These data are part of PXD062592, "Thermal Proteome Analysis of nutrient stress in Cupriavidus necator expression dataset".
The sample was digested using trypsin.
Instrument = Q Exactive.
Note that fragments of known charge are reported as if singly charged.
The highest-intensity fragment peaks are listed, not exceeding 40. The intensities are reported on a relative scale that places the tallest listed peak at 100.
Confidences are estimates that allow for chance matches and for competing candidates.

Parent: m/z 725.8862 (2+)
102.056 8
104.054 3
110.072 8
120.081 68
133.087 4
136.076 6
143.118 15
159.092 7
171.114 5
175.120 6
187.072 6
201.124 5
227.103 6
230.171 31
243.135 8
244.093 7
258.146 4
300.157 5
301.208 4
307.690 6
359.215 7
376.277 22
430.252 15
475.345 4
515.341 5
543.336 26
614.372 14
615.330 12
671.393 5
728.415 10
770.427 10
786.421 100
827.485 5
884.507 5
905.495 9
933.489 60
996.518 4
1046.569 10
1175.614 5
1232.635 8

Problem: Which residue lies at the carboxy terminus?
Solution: Serine, symbol S.

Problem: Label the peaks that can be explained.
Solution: E immonium = 102.056 | F immonium = 120.081 | int. GL-CO = 143.118 | int. GL = 171.114 | int. EG = 187.072 | y2-H2O = 201.124 | tag ion = 230.171 | int. LE = 243.135 | int. AGD = 244.093 | y3-H2O = 258.146 | int. LEG = 300.157 | b1 = 359.215 | b2 = 430.252 | a3 = 515.341 | b3 = 543.336 | b4 = 614.372 | b5 = 671.393 | b6 = 786.421 | a7 = 905.495 | b7 = 933.489 | b8 = 1046.569 | b9 = 1175.614 | b10 = 1232.635

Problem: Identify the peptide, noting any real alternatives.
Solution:
  (+229.16)-EAIAGDFLEGLS 0.99

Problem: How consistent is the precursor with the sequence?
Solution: We calculate m/z 725.8850, so the error is +1.7 ppm.